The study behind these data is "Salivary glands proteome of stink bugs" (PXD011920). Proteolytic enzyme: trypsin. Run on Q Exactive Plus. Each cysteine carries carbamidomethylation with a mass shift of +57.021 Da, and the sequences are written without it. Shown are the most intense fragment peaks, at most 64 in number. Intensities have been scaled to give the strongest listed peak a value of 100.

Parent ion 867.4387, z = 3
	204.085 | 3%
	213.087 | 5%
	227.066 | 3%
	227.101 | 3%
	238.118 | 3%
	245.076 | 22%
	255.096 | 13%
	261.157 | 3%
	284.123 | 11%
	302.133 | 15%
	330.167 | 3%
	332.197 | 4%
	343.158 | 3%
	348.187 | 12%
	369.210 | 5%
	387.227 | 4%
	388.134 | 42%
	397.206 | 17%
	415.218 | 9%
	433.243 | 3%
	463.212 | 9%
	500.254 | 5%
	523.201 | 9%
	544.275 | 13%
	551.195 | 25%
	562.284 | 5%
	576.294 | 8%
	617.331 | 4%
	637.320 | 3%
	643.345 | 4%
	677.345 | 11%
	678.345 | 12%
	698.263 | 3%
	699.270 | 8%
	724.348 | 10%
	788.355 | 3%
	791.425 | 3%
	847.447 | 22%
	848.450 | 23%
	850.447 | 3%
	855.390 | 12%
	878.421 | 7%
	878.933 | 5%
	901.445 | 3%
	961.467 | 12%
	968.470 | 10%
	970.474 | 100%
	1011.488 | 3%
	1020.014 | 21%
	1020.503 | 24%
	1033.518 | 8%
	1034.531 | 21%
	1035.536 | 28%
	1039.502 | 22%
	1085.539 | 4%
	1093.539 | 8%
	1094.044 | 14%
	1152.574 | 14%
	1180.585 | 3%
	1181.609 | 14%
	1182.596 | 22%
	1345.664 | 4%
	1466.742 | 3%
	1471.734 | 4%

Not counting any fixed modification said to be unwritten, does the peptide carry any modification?
No reportable modification.

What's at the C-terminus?
Arginine (R)

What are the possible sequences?
- ETALFVPSGTMSNLLALMSHSHTR: very strong

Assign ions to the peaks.
213.087 b2-H2O, 261.157 LF internal, 284.123 b3-H2O, 302.133 b3, 332.197 ALF internal, 343.158 PSGT internal, 397.206 b4-H2O, 415.218 b4, 433.243 TALF internal, 500.254 y4, 544.275 b5-H2O, 562.284 b5, 637.320 y5, 643.345 b6-H2O, 724.348 y6, 855.390 y7, 878.421 y16++, 961.467 y18-H2O++, 968.470 y8, 970.474 y18++, 1011.488 y19-NH3++, 1020.014 y19++, 1039.502 y9, 1085.539 b21-H2O++, 1093.539 y20++, 1094.044 y20++ 13C, 1152.574 y10, 1466.742 y13